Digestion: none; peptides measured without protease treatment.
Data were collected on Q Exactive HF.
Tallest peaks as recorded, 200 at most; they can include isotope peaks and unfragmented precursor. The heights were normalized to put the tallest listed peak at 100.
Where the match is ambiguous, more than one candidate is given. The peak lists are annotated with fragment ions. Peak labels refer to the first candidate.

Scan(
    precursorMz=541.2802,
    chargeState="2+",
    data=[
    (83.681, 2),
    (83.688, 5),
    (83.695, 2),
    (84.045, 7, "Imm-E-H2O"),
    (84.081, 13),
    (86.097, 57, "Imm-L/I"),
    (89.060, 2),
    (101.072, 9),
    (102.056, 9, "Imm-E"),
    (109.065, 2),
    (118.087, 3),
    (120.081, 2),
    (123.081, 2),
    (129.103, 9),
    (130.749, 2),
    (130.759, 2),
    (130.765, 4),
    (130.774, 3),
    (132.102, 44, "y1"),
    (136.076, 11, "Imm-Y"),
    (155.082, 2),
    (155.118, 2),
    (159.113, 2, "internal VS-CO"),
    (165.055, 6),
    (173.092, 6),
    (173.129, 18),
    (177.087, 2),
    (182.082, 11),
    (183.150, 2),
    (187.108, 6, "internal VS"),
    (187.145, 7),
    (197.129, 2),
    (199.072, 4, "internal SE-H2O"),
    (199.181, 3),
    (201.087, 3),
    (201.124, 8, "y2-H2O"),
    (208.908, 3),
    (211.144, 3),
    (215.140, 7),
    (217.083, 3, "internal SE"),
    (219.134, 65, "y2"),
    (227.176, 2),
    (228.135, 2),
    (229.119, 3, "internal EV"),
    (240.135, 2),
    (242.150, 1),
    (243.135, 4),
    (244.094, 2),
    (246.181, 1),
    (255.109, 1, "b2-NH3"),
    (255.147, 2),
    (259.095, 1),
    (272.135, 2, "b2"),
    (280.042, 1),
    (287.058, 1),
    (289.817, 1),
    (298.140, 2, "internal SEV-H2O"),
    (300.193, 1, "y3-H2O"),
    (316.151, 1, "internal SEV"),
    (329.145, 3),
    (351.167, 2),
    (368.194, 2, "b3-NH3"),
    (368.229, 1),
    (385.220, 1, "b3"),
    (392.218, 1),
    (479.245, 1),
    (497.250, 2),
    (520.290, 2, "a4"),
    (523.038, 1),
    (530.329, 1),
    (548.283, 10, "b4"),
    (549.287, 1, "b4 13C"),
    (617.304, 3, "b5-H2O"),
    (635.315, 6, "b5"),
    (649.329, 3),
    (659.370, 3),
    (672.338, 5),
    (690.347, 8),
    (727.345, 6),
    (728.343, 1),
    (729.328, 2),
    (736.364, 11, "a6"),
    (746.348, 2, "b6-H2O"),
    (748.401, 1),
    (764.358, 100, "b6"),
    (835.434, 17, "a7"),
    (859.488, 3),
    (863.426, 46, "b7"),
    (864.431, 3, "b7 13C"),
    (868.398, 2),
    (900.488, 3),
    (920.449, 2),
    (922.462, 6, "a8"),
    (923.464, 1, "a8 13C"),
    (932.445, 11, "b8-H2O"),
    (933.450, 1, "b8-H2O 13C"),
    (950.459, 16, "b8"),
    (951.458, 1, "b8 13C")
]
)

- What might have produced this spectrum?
  1) DRLYSEVSL 99%

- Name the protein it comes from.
  Cyclin-L1 (CCNL1, Q9UK58), residues 44 to 52.